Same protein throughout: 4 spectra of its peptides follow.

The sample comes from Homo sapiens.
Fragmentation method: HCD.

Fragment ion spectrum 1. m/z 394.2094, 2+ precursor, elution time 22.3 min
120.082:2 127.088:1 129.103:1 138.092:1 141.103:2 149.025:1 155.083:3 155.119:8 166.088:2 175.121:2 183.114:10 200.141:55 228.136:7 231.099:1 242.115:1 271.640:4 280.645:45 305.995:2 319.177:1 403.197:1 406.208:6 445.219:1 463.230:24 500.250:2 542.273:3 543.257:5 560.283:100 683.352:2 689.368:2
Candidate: NLPGSSGR
Confidence: 0.99
Also possible: nothing close
Peak identities: {"127.088": "internal PG-CO", "155.083": "internal PG", "175.121": "y1", "200.141": "a2", "228.136": "b2", "242.115": "internal PGS", "271.640": "y6-H2O^2", "280.645": "y6^2", "319.177": "y3", "406.208": "y4", "445.219": "y5-H2O", "463.230": "y5", "542.273": "y6-H2O", "543.257": "y6-NH3", "560.283": "y6"}

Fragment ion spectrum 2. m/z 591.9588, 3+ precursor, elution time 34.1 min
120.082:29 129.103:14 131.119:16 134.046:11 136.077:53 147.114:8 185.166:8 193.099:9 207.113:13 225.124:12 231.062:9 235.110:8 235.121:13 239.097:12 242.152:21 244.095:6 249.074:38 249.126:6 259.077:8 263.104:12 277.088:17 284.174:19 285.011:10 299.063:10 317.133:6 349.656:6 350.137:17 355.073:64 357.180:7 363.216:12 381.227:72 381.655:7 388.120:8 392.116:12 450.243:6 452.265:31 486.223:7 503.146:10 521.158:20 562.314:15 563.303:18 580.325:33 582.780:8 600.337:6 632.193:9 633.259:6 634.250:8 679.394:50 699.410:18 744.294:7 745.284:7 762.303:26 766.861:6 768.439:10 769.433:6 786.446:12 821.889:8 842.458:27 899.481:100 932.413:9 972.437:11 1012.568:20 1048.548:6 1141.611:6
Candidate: IQDEM[+15.9949]ELGYVQAPHK
Confidence: 0.99
Also possible: nothing close
Peak identities: {"129.103": "y1-H2O", "136.077": "imm(Y)", "147.114": "y1", "225.124": "b2-NH3", "235.121": "internal PH", "242.152": "b2", "244.095": "internal QD", "259.077": "internal EM[+15.9949]-H2O", "277.088": "internal EM[+15.9949]", "284.174": "y2", "357.180": "b3", "363.216": "y3-H2O", "381.227": "y3", "392.116": "internal DEM[+15.9949]", "450.243": "y8^2", "452.265": "y4", "486.223": "b4", "521.158": "internal DEM[+15.9949]E", "563.303": "y5-NH3", "580.325": "y5", "633.259": "b5", "679.394": "y6", "744.294": "b6-H2O", "762.303": "b6", "766.861": "y13^2", "821.889": "y14-H2O^2", "842.458": "y7", "899.481": "y8", "932.413": "b8", "1012.568": "y9", "1141.611": "y10"}

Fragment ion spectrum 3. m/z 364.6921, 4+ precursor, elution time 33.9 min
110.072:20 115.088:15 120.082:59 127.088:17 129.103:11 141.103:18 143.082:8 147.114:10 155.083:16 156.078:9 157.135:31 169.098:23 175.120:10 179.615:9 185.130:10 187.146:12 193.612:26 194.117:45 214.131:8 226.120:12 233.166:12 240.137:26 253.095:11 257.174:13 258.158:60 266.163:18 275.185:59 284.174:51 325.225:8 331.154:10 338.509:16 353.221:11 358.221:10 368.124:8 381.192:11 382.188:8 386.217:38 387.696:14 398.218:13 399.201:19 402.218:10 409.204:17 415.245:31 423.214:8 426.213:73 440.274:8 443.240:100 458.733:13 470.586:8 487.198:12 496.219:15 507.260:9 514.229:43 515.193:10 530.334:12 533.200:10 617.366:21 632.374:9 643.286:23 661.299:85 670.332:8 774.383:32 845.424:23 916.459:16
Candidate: RTQGPAALFDDHK
Confidence: 0.99
Also possible: nothing close
Peak identities: {"110.072": "imm(H)", "115.088": "internal AA-CO", "120.082": "imm(F)", "127.088": "internal GP-CO", "129.103": "y1-H2O", "141.103": "internal PA-CO", "143.082": "internal AA", "147.114": "y1", "155.083": "internal GP", "157.135": "internal AL-CO", "169.098": "internal PA", "185.130": "internal AL", "193.612": "b3^2", "226.120": "internal GPA", "240.137": "internal PAA", "253.095": "internal DH", "258.158": "b2", "266.163": "y2-H2O", "284.174": "y2", "331.154": "y5^2", "338.509": "y9^3", "353.221": "internal PAAL", "358.221": "a3", "368.124": "internal DDH", "381.192": "y3-H2O", "386.217": "b3", "387.696": "y6^2", "399.201": "y3", "415.245": "a4", "423.214": "y7^2", "426.213": "b4-NH3", "443.240": "b4", "458.733": "y8^2", "496.219": "y4-H2O", "507.260": "y9^2", "514.229": "y4", "515.193": "internal FDDH", "643.286": "y5-H2O", "661.299": "y5", "774.383": "y6", "845.424": "y7", "916.459": "y8"}

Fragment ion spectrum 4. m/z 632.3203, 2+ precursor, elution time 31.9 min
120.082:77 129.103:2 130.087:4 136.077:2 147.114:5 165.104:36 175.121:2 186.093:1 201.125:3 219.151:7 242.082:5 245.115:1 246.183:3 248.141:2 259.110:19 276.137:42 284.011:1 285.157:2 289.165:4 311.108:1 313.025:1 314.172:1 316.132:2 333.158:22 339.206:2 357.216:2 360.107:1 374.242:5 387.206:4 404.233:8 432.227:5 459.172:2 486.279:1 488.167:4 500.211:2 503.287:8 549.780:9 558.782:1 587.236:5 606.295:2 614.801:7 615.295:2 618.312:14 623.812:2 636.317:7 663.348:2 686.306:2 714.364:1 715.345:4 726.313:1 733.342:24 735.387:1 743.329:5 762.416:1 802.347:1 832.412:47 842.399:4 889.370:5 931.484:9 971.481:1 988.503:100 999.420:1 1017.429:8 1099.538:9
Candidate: FQGVVDDEQVK
Confidence: 0.99
Also possible: nothing close
Peak identities: {"120.082": "imm(F)", "129.103": "y1-H2O", "130.087": "y1-NH3", "147.114": "y1", "246.183": "y2", "248.141": "a2", "259.110": "b2-NH3", "276.137": "b2", "285.157": "internal QGV", "314.172": "internal VVD", "316.132": "b3-NH3", "333.158": "b3", "357.216": "y3-NH3", "360.107": "internal DDE", "374.242": "y3", "404.233": "a4", "432.227": "b4", "488.167": "internal DDEQ", "503.287": "y4", "549.780": "y10-H2O^2", "558.782": "y10^2", "618.312": "y5", "623.812": "p-NH3^2", "733.342": "y6", "832.412": "y7", "931.484": "y8", "971.481": "y9-NH3", "988.503": "y9", "1099.538": "y10-NH3"}

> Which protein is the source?
Protein-arginine deiminase type-3 (PADI3, Q9ULW8).

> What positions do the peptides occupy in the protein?
RTQGPAALFDDHK (186-198), IQDEMELGYVQAPHK (348-362), NLPGSSGR (433-440), FQGVVDDEQVK (514-524).

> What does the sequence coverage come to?
The sequence coverage is 47 of 664 residues, equal to 7%.